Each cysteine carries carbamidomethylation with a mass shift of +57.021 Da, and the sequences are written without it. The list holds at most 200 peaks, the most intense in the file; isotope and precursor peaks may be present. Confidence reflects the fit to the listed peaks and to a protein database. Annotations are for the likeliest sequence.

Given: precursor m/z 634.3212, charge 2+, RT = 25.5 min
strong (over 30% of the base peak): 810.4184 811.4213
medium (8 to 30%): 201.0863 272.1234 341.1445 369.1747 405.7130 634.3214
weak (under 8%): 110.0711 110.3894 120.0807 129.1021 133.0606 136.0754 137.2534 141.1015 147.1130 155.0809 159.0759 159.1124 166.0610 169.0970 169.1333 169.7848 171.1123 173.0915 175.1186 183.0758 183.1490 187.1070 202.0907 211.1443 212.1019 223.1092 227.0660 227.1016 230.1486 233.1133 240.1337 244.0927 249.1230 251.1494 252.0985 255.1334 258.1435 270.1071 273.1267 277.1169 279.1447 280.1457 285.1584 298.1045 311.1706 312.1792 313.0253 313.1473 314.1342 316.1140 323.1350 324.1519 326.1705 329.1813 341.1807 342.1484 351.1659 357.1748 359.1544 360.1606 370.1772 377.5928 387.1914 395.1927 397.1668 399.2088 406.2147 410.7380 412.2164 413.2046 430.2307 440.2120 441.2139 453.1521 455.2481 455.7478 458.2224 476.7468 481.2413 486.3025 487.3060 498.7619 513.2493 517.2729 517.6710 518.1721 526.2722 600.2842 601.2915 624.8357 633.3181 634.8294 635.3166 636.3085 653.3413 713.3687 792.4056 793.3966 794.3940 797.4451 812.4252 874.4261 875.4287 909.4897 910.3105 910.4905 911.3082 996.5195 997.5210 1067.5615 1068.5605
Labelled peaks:
y1: 175.1186
y2: 312.1792
y3: 399.2088
y4: 513.2493
y5: 600.2842
y6: 713.3687
y7: 810.4184
y7++: 405.7130
y8: 909.4897
y8++: 455.2481
y9: 996.5195
y9++: 498.7619
y10: 1067.5615
b2: 201.0863
b3: 272.1234
b4: 359.1544
b5: 458.2224
y7-H2O: 792.4056
y7-NH3: 793.3966
b2-H2O: 183.0758
b4-H2O: 341.1445
b5-H2O: 440.2120
a2: 173.0915
a5: 430.2307
parent++: 634.3214
internal AS: 159.0759
internal SV-CO: 159.1124
internal SV-H2O: 169.0970
internal PL-CO: 183.1490
internal SV: 187.1070
internal PL: 211.1443
internal ASV-H2O: 240.1337
internal ASV: 258.1435
internal PLSN: 412.2164
internal PLSNSH: 636.3085
imm. H: 110.0711
b2 13C: 202.0907
b3 13C: 273.1267
b4-H2O 13C: 342.1484
b4 13C: 360.1606
y7++ 13C: 406.2147
b5-H2O 13C: 441.2139
y8++ 13C: 455.7478
y5 13C: 601.2915
y7-NH3 13C: 794.3940
y7 13C: 811.4213
y7 13C2: 812.4252
y8 13C: 910.4905
y9 13C: 997.5210
y10 13C: 1068.5605
Putative peptide: AEASVPLSNSHR
Reliability: high, 99%
Elemental formula: C52H86N18O19
Precursor mass error: -3.0 ppm
Intensity explained: 79%
Bond coverage: 10 of 11
Species: Homo sapiens
Neutral mass: 1266.628 Da
Residues the ladder does not order: A1-E2

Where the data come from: Source species: Homo sapiens. Method used for fragmentation: HCD.